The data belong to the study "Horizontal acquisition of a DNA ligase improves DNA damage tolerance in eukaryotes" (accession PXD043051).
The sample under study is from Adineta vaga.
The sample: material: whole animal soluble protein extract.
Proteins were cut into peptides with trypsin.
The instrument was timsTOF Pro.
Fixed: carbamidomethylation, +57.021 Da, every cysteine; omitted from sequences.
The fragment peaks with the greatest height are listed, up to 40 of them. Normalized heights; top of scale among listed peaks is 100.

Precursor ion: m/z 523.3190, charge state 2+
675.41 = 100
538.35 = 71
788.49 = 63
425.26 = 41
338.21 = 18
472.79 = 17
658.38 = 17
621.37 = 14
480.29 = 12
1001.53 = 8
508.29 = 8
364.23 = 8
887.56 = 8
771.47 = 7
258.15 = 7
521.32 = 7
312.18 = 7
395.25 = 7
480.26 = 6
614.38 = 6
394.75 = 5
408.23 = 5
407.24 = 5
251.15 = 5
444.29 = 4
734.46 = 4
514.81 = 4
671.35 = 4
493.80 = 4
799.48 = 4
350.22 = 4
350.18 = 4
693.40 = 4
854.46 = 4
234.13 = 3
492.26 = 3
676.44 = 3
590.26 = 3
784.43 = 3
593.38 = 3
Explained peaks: y2 +HR at 312.18 | y3 +L at 425.26 | y4 +L at 538.35 | y5 +H at 675.41 | y5²⁺ at 338.21 | y6 +L at 788.49 | y6²⁺ at 394.75 | y7 +V at 887.56 | y7²⁺ at 444.29 | y8²⁺ +G at 472.79 | b3 +TGV at 258.15 | b5 +LH at 508.29 | b6 +L at 621.37 | b7 +L at 734.46 | y3-NH3 at 408.23 | y4-NH3 at 521.32 | y5-NH3 at 658.38 | y6-NH3 at 771.47 | a5 at 480.29 | a6 at 593.38 | int. LH at 251.15 | int. LHL at 364.23 | int. GVLH at 407.24
Top hit: TGVLHLLHR
Posterior probability: 99%
Modifications: none
Calculated mass: 1044.6192 Da
Share of listed intensity explained: 86%
Backbone bonds with an ion: 7 of 8
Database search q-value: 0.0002
Protein match: choline-phosphate cytidylyltransferase (XAT740_LOCUS24565, A0A814XI51)
Protein positions: 308-316
Measured neutral mass: 1044.623 Da
Residues whose order the peaks leave open: H8-R9